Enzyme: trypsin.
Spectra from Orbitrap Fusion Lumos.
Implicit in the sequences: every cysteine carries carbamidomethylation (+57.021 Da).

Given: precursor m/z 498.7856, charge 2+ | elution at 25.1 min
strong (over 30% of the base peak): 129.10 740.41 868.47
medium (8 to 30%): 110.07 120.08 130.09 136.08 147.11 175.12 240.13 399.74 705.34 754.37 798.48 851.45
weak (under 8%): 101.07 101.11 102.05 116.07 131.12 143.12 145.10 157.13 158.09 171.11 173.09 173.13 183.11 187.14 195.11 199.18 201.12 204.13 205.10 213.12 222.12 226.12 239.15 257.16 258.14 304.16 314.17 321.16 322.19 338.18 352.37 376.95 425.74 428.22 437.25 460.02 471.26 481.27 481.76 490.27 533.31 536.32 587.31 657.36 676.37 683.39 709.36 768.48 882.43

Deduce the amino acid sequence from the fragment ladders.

Neutral mass 995.557 Da (precursor m/z 498.7856, 2+).

Here is the y series, read from the C-terminus and starting from water plus a proton (19.018):
y1 175.12: +156.10 = R
y2 338.18: +163.06 = Y
y3 437.25: +99.07 = V
y4 536.32: +99.07 = V
y6 740.41: +204.09 = tentatively F + G, order unknown
y7 868.47: +128.06 = Q
Subtracting the last y ion from MH+: 128.09 = K

Putting the steps together: KQ<204.09>VVYR. This is not a full sequence.

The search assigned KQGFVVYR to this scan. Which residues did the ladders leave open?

The gap of 204.09 is GF, calculated 204.090.
Peptide mass: 995.555 Da (calculated).

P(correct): 0.99
Peak assignments: 101.07 imm(Q), 101.11 a1, 120.08 imm(F), 136.08 imm(Y), 158.09 y1-NH3, 175.12 y1, 205.10 int. GF, 222.12 b4-H2O^2, 239.15 b2-H2O, 240.13 b2-NH3, 257.16 b2, 304.16 int. GFV, 321.16 y2-NH3, 338.18 y2, 437.25 y3, 490.27 precursor-NH3^2, 536.32 y4, 740.41 y6, 851.45 y7-NH3, 868.47 y7